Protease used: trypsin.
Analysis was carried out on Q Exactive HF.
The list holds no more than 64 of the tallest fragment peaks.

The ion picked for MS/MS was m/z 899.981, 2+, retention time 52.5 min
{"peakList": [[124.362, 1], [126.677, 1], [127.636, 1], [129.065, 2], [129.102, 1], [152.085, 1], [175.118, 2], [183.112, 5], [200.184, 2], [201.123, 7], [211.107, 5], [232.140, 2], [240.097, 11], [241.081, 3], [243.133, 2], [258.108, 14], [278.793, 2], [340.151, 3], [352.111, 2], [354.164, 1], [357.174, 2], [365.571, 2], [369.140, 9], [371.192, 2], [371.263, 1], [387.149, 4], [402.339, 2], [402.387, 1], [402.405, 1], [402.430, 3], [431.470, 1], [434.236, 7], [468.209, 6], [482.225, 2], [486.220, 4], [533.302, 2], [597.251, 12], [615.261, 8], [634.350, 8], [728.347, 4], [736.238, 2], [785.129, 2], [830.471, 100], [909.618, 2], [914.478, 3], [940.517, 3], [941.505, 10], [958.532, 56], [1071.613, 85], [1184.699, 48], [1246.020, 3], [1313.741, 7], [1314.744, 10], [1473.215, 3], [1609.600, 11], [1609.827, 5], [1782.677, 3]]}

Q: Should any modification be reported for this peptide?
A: No, none to report.

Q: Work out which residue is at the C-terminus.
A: R, that is, arginine.

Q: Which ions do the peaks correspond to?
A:
175.12	y1+ +R
232.14	y2+ +G
434.24	y4+ +TT
533.30	y5+ +V
634.35	y6+ +T
830.47	y8+ +PV
958.53	y9+ +Q
1071.61	y10+ +I
1184.70	y11+ +I
1313.74	y12+ +E
486.22	b4+
615.26	b5+ +E
728.35	b6+ +I
940.52	y9-H2O+
941.51	y9-NH3+
211.11	b2-H2O+
340.15	b3-H2O+
468.21	b4-H2O+
597.25	b5-H2O+
201.12	a2+
240.10	int(EQ-H2O)
243.13	int(EI)
258.11	int(EQ)
357.17	int(VEQ)
369.14	int(EQE-H2O)
371.19	int(QEI)
387.15	int(EQE)
1314.74	y12+ 13C

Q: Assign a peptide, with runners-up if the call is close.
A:
- EVEQEIIQPVTVTTGR: very strong

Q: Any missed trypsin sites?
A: Count: 0.

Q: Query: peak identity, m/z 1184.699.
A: What appears at m/z 1184.699 is y11+, namely the last 11 residues (IIQPVTVTTGR), charge 1+.

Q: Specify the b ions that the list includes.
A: b4, b5 and b6.